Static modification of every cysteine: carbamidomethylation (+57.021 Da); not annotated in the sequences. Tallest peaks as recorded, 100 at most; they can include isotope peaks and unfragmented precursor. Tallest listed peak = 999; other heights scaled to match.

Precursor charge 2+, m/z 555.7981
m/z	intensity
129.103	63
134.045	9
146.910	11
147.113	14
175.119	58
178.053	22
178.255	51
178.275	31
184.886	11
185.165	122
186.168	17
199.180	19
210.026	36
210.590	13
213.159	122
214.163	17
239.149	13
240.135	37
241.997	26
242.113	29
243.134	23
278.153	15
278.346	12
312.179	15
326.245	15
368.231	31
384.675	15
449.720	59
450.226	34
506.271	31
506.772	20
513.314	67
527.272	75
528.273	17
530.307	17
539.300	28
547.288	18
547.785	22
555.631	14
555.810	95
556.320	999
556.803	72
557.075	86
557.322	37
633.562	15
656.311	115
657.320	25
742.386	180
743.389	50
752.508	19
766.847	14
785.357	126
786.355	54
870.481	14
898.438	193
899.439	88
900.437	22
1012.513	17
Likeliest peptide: VLLEEGSAHR
Assignment confidence: very high
Alternatives: -
PTMs: none; Chemical formula: C47H79N15O16; Intensity explained: 37%; Bonds covered: 7 of 9; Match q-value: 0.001; Stretches of unproven order: G6-A8
Peak annotations:
175.12	y1
312.18	y2
527.27	y5
656.31	y6
785.36	y7
898.44	y8
449.72	y8++
506.27	y9++
213.16	b2
326.25	b3
185.17	a2
547.29	p-NH3++
243.13	int. LE
186.17	a2 M+1
214.16	b2 M+1
450.23	y8++ M+1
506.77	y9++ M+1
528.27	y5 M+1
547.79	p-NH3++ M+1
657.32	y6 M+1
786.36	y7 M+1
899.44	y8 M+1
900.44	y8 M+2

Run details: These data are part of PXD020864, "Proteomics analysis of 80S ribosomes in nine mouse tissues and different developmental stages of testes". Sample organism: Mus musculus. The sample: material: brain; time: adult; extract: 80S ribosome (monosome) proteins. Peptides were produced with trypsin as the protease. The spectra come from Orbitrap Fusion Lumos, and fragmentation was by HCD.